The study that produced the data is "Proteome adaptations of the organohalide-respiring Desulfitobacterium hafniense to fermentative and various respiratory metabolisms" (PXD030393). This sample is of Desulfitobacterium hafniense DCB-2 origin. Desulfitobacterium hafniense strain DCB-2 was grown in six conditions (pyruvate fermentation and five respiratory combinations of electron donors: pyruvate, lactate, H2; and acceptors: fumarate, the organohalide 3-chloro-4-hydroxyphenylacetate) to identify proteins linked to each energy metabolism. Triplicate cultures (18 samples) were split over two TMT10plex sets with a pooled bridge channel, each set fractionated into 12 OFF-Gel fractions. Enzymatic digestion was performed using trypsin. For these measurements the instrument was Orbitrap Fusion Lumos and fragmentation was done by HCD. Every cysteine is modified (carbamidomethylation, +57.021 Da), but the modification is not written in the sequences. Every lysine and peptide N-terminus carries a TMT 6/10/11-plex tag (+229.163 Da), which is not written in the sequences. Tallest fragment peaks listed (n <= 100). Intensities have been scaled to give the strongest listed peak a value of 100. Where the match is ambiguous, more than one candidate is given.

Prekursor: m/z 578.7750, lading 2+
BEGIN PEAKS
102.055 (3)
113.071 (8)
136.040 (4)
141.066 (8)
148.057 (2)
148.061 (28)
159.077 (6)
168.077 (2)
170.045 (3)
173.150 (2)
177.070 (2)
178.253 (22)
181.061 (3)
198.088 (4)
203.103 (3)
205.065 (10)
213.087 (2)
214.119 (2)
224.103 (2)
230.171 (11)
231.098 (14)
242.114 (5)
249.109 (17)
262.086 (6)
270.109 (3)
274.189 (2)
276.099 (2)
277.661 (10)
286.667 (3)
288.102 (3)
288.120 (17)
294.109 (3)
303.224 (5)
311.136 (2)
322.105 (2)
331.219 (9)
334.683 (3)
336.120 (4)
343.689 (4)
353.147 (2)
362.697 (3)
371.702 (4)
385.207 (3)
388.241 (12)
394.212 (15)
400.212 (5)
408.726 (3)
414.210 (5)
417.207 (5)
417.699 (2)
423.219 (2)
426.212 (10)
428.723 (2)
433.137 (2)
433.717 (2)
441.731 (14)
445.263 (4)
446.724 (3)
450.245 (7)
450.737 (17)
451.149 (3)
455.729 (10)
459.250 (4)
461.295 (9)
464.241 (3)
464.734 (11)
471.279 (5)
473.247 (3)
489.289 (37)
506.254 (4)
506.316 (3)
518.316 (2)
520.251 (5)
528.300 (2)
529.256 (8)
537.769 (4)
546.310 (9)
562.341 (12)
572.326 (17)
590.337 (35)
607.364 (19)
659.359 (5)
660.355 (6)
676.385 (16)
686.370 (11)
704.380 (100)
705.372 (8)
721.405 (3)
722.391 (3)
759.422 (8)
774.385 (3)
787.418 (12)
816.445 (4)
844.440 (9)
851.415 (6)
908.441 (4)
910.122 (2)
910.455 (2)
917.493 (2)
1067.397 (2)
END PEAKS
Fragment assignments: 148.061 is y1 | 249.109 is y2 | 331.219 is b1 | 388.241 is b2 | 489.289 is b3 | 590.337 is b4 | 704.380 is b5 | 851.415 is b6 | 908.441 is b7 | 231.098 is y2-H2O | 288.120 is y3-H2O | 471.279 is b3-H2O | 572.326 is b4-H2O | 686.370 is b5-H2O | 787.418 is b6-CH4SO | 844.440 is b7-CH4SO | 303.224 is a1 | 461.295 is a3 | 562.341 is a4 | 676.385 is a5 | 141.066 is GT-H2O internal | 159.077 is GT internal | 177.070 is M(ox)G-CO internal | 203.103 is TT internal | 205.065 is M(ox)G internal | 262.086 is NM(ox) internal | 102.055 is imm. E | 230.171 is tag ion
Candidate peptides: {"TGTTNM(ox)GTE": "very high"}
Formula: C42[13C]4H78N11[15N]O20S; Calculated mass: 1155.5281 Da; Error: +6.4 ppm; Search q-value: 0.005; Peptide ends: one end was not made by the enzyme